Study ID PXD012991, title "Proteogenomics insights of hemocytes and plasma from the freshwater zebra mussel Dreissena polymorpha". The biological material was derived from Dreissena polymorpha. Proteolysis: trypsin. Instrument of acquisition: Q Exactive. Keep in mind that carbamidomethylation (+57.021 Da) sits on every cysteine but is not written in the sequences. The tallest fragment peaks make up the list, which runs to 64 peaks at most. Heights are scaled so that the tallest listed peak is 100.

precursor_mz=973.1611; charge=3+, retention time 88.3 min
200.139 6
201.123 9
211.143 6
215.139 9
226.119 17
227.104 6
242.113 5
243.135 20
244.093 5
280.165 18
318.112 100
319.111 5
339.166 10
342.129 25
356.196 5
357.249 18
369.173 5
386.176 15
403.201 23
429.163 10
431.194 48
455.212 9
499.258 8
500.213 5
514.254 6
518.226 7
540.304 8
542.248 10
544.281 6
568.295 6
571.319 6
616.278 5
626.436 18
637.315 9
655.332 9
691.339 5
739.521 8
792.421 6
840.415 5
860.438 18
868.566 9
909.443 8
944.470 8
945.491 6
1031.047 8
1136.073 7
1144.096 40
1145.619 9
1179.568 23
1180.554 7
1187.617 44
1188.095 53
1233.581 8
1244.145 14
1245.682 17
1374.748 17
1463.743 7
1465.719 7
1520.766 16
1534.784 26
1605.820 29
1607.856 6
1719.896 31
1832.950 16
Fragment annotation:
m/z 357.249: y3
m/z 626.436: y5
m/z 739.521: y6
m/z 868.566: y7
m/z 1374.748: y11
m/z 1534.784: y12
m/z 1605.820: y13
m/z 1719.896: y14
m/z 860.438: y14^2+
m/z 1832.950: y15
m/z 1031.047: y17^2+
m/z 1144.096: y19^2+
m/z 1187.617: y20^2+
m/z 1244.145: y21^2+
m/z 318.112: b3
m/z 431.194: b4
m/z 544.281: b5
m/z 403.201: a4
m/z 201.123: internal IS
m/z 211.143: internal LP
m/z 215.139: internal EL-CO
m/z 227.104: internal PE
m/z 243.135: internal EL
m/z 342.129: internal PED
m/z 429.163: internal SPED
m/z 455.212: internal PEDL
m/z 568.295: internal PEDLL
Assignment: GMELISPEDLLNACETFEELRLPIK, 99%
Monoisotopic mass: 2916.4613 Da | Mass error: +0.1 ppm | Protein match: Vacuolar protein-sorting-associated protein 36 (DPMN_117245, A0A9D4KQ50) | Residues: 278-302 | Organism: Dreissena polymorpha